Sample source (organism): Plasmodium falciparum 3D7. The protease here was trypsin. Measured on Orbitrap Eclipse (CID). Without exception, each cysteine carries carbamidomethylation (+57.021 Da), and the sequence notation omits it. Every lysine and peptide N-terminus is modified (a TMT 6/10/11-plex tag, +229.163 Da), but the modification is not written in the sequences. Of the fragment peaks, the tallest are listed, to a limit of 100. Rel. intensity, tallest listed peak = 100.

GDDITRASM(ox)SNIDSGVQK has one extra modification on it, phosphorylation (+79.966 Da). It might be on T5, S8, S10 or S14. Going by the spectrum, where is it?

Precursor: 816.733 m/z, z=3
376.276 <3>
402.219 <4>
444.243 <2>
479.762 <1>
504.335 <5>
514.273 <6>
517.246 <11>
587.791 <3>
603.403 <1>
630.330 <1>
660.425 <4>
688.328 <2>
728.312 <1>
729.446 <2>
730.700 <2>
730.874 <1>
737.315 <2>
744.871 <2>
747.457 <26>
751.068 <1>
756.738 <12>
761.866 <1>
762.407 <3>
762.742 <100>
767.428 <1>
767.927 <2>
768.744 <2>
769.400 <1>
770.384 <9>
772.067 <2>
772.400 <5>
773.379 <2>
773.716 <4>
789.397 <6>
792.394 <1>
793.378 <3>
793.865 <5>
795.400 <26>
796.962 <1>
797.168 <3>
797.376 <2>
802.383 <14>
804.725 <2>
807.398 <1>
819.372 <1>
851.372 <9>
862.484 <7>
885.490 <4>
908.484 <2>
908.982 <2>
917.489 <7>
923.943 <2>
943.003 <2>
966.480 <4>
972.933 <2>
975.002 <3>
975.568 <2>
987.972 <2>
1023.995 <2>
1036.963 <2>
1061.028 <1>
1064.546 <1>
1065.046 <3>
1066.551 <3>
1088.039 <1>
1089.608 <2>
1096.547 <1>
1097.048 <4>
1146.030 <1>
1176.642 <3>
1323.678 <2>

It is on S8, making the peptide GDDITRAS(ph)M(ox)SNIDSGVQK. Ion evidence (y9 at 1176.642 and y10 at 1323.678) fits S8, not S10. Judged by b6++ at 444.243 and b7++ at 479.762, the fit is to S8 and not to T5. Fits S8, not S14: y5 at 747.457, b13++ at 851.372 and y6 at 862.484.

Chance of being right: 98%
Explained peaks: 376.276 (y1); 402.219 (b2); 444.243 (b6++); 479.762 (b7++); 504.335 (y2); 514.273 (b8-H3PO4++); 517.246 (b3); 587.791 (b9-H3PO4++); 603.403 (y3); 630.330 (b4); 660.425 (y4); 688.328 (b11-H3PO4++); 728.312 (b11-H2O++); 729.446 (y5-H2O); 737.315 (b11++); 744.871 (b12-H3PO4++); 747.457 (y5); 793.865 (b12++); 795.400 (precursor-CH4SO+++); 802.383 (b13-H3PO4++); 851.372 (b13++); 862.484 (y6); 917.489 (y15-H3PO4++); 923.943 (b16-H3PO4++); 966.480 (y15++); 972.933 (b16++); 975.002 (y16-H3PO4++); 975.568 (y7); 987.972 (b17-H3PO4++); 1023.995 (y16++); 1036.963 (b17++); 1089.608 (y8); 1176.642 (y9); 1323.678 (y10)